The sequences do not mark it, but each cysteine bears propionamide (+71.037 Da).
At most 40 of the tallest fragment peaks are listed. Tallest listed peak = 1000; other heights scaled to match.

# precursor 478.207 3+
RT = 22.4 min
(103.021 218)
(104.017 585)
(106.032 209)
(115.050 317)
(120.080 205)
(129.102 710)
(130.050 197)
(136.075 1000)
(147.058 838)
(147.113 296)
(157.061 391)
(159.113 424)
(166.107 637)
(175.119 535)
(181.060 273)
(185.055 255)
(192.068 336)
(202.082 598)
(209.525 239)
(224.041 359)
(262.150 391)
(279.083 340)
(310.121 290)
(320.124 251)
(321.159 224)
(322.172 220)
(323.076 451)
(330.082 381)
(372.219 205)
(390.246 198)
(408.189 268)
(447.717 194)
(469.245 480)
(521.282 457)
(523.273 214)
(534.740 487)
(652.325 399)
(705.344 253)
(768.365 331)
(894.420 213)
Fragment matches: 175.119 (y1 +R), 262.150 (y2 +S), 390.246 (y3 +K), 521.282 (y4 +M), 652.325 (y5 +M), 894.420 (y7 +NQ), 447.717 (y7^2+), 534.740 (y8^2+ +C), 202.082 (b2 +SN), 185.055 (b2-NH3), 136.075 (Y immonium)
Best match: SNYCNQMMKSR - firm
PTMs: only the fixed ones | Molecular formula: C56H93N19O19S3 | Protein: Ribonuclease pancreatic (RNASE1, P61823) | Termini: one end was not made by the enzyme | Residues the ladder does not order: S1-N2, N5-Q6

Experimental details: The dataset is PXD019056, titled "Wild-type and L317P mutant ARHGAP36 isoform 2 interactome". The sample under study is from Mus musculus. Protease for the digest: trypsin.